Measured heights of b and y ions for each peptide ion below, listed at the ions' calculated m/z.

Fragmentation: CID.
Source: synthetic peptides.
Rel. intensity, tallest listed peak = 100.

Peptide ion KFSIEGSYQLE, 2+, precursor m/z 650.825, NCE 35
261.14	35	y2
276.17	4	b2
303.17	1	b5^2
363.20	3	b3
375.20	1	b7^2
389.20	8	y3
456.73	3	b8^2
476.29	27	b4
520.76	18	b9^2
552.27	18	y4
577.30	62	b10^2
605.33	37	b5
639.30	3	y5
662.35	5	b6
696.32	20	y6
749.38	27	b7
825.36	25	y7
912.45	28	b8
938.45	5	y8
1025.48	31	y9
1040.50	100	b9
1153.59	40	b10
1172.55	2	y10

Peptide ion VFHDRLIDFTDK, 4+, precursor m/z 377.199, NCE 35
147.11	6	y1
182.10	5	y3^2
192.61	1	b3^2
219.12	13	b5^3
247.14	8	b2
250.12	1	b4^2
255.63	9	y4^2
256.81	1	b6^3
262.14	26	y2
294.50	2	b7^3
313.15	1	y5^2
328.17	1	b5^2
332.85	36	b8^3
363.19	43	y3
369.69	1	y6^2
384.20	2	b3
384.71	2	b6^2
420.55	2	y10^3
426.23	1	y7^2
441.25	6	b7^2
453.89	5	b11^3
469.57	36	y11^3
498.77	100	b8^2
499.23	100	b4
504.28	1	y8^2
510.26	10	y4
561.79	2	y9^2
572.30	37	b9^2
622.82	2	b10^2
625.28	1	y5
655.33	1	b5
680.34	1	b11^2
738.37	1	y6
768.42	1	b6
881.50	1	b7
996.53	1	b8

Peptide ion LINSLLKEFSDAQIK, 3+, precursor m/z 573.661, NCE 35
227.18	6	b2
230.15	1	y4^2
260.20	1	y2
287.66	1	y5^2
331.18	1	y6^2
341.22	1	b3
388.26	1	y3
391.76	1	b7^2
404.71	2	y7^2
428.25	2	b4
456.28	2	b8^2
459.29	3	y4
469.23	1	y8^2
529.82	4	b9^2
533.28	4	y9^2
541.33	3	b5
573.33	1	b10^2
574.32	1	y5
589.82	9	y10^2
630.85	2	b11^2
646.37	2	y11^2
654.42	1	b6
661.35	10	y6
666.36	1	b12^2
689.88	10	y12^2
730.39	1	b13^2
746.90	100	y13^2
782.51	1	b7
786.94	1	b14^2
803.45	5	y14^2
808.42	3	y7
911.56	2	b8
937.46	1	y8
1058.62	1	b9
1065.56	1	y9
1145.66	1	b10
1178.64	1	y10
1260.68	1	b11
1291.73	1	y11
1331.72	1	b12
1459.78	1	b13

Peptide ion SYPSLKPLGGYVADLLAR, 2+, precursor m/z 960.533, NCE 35
348.16	1	b3
359.24	1	y3
435.19	1	b4
472.27	8	b9^2
472.32	8	y4
489.27	1	y9^2
517.79	1	y10^2
548.27	3	b5
574.33	1	y11^2
582.31	1	b11^2
587.35	1	y5
622.85	1	y12^2
658.39	2	y6
667.36	1	b13^2
676.37	1	b6
686.90	7	y13^2
743.44	2	y14^2
757.46	2	y7
773.42	1	b7
781.42	1	b15^2
786.96	1	y15^2
835.49	55	y16^2
837.96	1	b16^2
873.48	1	b17^2
886.50	2	b8
917.02	2	y17^2
920.52	2	y8
943.52	2	b9
977.54	3	y9
1000.55	1	b10
1034.56	6	y10
1147.65	3	y11
1163.61	1	b11
1244.70	100	y12
1262.68	1	b12
1333.72	1	b13
1372.79	10	y13
1448.74	5	b14
1485.88	1	y14
1561.83	1	b15
1572.91	1	y15
1669.96	1	y16
1674.91	1	b16
1745.95	1	b17